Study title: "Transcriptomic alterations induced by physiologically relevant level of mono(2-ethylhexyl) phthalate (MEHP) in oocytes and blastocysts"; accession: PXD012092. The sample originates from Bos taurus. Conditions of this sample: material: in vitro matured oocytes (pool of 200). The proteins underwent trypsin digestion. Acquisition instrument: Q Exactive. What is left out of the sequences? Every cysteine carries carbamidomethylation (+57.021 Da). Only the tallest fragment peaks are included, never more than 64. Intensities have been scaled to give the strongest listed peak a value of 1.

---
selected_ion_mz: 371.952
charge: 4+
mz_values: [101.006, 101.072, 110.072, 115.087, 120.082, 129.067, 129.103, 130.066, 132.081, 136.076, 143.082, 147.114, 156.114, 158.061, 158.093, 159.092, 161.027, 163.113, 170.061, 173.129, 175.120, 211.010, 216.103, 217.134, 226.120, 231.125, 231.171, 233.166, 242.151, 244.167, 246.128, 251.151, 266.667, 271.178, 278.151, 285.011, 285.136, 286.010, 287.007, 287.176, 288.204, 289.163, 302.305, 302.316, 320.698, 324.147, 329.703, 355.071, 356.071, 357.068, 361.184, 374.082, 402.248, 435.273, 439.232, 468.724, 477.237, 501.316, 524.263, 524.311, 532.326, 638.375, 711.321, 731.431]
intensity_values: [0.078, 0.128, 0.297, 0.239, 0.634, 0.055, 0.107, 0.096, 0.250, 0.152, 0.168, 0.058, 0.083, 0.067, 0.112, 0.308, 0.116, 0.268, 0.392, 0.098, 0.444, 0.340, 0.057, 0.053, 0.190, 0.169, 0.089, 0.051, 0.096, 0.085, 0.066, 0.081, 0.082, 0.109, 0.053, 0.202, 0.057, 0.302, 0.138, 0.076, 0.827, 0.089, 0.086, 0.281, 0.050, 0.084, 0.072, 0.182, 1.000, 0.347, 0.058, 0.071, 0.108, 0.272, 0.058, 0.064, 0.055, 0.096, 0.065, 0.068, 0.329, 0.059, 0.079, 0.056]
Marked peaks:
175.120: y1 +R
288.204: y2 +L
435.273: y3 +F
532.326: y4 +P
266.667: y4^2
477.237: b7^2
158.093: y1-NH3
271.178: y2-NH3
711.321: b5-NH3
468.724: b7-NH3^2
101.072: imm Q
110.072: imm H
120.082: imm F
159.092: imm W
Candidate peptides: {"WEFKHPQPFLR": "90%"}
Modified residues: none; Formula: C73H101N19O15; Monoisotopic mass: 1483.7725 Da; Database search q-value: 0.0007; Source protein: Bifunctional glutamate/proline--tRNA ligase (EPRS1, A0AAA9TMZ2); Taxon: Bos taurus; Residues the ladder does not order: W1-Q7